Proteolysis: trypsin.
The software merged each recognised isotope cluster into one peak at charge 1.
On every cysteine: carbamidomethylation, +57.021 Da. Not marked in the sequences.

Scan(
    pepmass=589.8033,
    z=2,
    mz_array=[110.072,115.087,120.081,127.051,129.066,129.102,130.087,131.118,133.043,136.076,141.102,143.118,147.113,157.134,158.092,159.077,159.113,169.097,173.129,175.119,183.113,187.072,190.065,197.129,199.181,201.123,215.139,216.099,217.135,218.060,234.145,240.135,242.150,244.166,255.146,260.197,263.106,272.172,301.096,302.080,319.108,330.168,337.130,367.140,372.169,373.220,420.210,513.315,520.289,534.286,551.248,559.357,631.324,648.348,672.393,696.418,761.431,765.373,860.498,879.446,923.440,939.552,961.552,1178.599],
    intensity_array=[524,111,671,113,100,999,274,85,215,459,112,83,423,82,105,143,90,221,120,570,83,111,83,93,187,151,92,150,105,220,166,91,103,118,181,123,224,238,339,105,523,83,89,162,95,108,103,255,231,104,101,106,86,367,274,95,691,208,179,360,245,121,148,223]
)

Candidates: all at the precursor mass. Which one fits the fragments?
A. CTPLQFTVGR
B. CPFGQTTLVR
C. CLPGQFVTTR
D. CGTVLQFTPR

Result: D, CGTVLQFTPR.

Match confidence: 99%
Ion assignments: 120.081 Imm-F, 133.043 a1, 158.092 y1-17, 175.119 y1, 190.065 a2, 218.060 b2, 255.146 y2-17, 272.172 y2, 301.096 b3-18, 319.108 b3, 373.220 y3, 520.289 y4, 631.324 y5-17, 648.348 y5, 761.431 y6, 860.498 y7, 961.552 y8, 1178.599 parent